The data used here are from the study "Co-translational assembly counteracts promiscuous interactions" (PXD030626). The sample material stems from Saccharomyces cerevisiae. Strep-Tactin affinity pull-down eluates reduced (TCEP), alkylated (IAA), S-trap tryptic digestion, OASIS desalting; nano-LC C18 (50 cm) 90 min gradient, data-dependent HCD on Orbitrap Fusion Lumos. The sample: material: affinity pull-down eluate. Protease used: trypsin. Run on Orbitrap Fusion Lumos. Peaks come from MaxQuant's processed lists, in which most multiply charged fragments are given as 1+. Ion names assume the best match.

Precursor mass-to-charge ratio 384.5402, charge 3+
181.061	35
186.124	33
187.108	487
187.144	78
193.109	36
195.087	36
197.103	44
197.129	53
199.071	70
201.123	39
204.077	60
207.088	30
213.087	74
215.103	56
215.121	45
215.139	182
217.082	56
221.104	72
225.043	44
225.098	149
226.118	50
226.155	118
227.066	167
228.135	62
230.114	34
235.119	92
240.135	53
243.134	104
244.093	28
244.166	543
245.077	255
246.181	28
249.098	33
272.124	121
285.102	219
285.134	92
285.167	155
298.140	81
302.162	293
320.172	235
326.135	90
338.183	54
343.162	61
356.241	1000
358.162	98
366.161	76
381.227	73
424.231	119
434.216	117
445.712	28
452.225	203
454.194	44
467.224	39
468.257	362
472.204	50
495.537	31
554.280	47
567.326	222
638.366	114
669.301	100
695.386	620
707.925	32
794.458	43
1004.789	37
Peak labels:
244.166	y2 +PK
381.227	y3 +H
468.257	y4 +S
567.326	y5 +V
638.366	y6 +A
695.386	y7 +G
794.458	y8 +V
243.134	b2 +IE
358.162	b3 +D
226.155	y2-H2O
226.118	y4-NH3++
215.139	a2
228.135	internal VGA
272.124	internal DVG
343.162	internal DVGA
Best match: IEDVGAVSHPK
Certainty: 0.99
PTMs: none
Calculated monoisotopic mass: 1150.5982 Da
Explained intensity: 34%
Cleavages seen: 8 of 10
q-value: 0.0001
Organism: Saccharomyces cerevisiae
Neutral mass: 1150.599 Da
Residues the ladder does not order: I1-E2, P10-K11